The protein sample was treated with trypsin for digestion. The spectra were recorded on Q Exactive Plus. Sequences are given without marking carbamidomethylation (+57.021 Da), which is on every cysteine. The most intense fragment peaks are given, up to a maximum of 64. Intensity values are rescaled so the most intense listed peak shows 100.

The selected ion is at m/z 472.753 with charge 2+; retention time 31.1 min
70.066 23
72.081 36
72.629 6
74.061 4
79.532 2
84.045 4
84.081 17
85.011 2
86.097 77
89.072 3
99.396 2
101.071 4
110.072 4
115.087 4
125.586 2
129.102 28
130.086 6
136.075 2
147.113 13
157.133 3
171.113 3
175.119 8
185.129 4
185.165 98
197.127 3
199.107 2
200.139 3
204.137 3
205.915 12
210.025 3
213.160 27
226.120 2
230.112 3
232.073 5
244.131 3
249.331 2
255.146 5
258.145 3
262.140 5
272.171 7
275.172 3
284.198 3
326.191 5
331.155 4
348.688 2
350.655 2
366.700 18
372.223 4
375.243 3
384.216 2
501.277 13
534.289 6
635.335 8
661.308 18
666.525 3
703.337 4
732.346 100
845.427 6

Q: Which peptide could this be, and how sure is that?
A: VIACTQPR
Probability correct: 0.99

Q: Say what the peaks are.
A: 70.066 is immonium P, 72.081 is immonium V, 74.061 is immonium T, 84.045 is immonium Q-NH3, 86.097 is immonium L/I, 101.071 is immonium Q, 157.133 is int(IA-CO), 175.119 is y1, 185.129 is int(IA), 185.165 is a2, 213.160 is b2, 226.120 is int(QP), 230.112 is int(TQ), 232.073 is int(AC), 255.146 is y2-NH3, 272.171 is y2, 284.198 is b3, 331.155 is y5++, 501.277 is y4, 661.308 is y5, 732.346 is y6, 845.427 is y7

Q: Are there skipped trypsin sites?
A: No.